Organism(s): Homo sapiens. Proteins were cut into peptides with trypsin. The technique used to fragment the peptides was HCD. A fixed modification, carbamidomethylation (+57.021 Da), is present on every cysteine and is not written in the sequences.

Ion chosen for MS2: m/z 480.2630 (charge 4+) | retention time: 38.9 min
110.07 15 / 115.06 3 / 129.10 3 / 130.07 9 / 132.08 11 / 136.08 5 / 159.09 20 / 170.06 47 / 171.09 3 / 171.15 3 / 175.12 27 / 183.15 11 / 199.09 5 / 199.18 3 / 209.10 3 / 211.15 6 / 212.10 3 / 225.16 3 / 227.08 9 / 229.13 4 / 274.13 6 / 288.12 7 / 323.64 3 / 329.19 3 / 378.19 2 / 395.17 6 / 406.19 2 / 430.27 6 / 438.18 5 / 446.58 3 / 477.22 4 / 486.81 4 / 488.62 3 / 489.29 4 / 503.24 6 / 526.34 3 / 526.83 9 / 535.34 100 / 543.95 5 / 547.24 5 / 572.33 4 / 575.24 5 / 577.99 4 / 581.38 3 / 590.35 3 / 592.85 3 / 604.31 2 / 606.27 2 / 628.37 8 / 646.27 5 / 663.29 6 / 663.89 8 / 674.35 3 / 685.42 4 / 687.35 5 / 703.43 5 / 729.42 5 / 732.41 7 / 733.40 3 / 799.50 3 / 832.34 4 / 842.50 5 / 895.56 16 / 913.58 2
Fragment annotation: 175.12 -> y1, 489.29 -> y3, 430.27 -> y6^2+, 486.81 -> y7^2+, 535.34 -> y8^2+, 592.85 -> y9^2+, 628.37 -> y10^2+, 663.89 -> y11^2+, 732.41 -> y12^2+, 488.62 -> y12^3+, 577.99 -> y15^3+, 729.42 -> y5-17, 842.50 -> y6-17, 526.34 -> y8-18^2+, 526.83 -> y8-17^2+, 438.18 -> b4-17, 575.24 -> b5-17, 288.12 -> b5-17^2+, 646.27 -> b6-17, 323.64 -> b6-17^2+, 832.34 -> b8-17, 183.15 -> int PI-28, 209.10 -> int HA, 211.15 -> int PI, 212.10 -> int PN, 395.17 -> int HAAD, 406.19 -> int GPNH, 581.38 -> int PIITR, 606.27 -> int PNHAAD, 110.07 -> Imm-H, 159.09 -> Imm-W
Best candidate: WGPNHAADPIITRWKR, high
Molecular formula: C88H132N28O21
Calculated monoisotopic mass: 1917.0122 Da
Mass error: +5.6 ppm
Protein: ADP-ribose pyrophosphatase, mitochondrial (NUDT9, Q9BW91)
Protein positions: 165-180
Neutral mass: 1917.023 Da
Stretches of unproven order: G2-N4, I11-R13, W14-K15